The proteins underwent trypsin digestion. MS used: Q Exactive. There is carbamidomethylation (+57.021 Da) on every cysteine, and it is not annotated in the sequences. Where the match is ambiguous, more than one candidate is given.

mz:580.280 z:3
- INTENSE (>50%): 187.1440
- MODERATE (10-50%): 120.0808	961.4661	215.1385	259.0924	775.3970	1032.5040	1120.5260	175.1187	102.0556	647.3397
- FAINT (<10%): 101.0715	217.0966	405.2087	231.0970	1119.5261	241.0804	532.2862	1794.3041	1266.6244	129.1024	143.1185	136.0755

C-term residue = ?
Arginine, i.e. R.

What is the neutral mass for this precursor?
1737.818 Da, found by subtracting 1.00728 from the m/z and multiplying the difference by 3.

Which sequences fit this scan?
TLEEFSAGEQK[+114.0429]TER [99%]

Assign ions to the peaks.
175.1187 y1, 405.2087 y3, 647.3397 y4, 775.3970 y5, 961.4661 y7, 1032.5040 y8, 1119.5261 y9, 215.1385 b2, 187.1440 a2, 231.0970 internal-TE, 241.0804 internal-EE-18, 259.0924 internal-EE, 101.0715 Imm-Q, 102.0556 Imm-E, 120.0808 Imm-F

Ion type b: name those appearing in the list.
b2.

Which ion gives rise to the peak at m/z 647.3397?
You are looking at y4 at m/z 647.3397, which corresponds to the last 4 residues (KTER), charge 1+.

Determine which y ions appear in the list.
y1, y3, y4, y5, y7, y8 and y9.

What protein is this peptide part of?
Growth arrest and DNA damage-inducible protein GADD45 alpha (GADD45A, P24522), residues 2 to 15.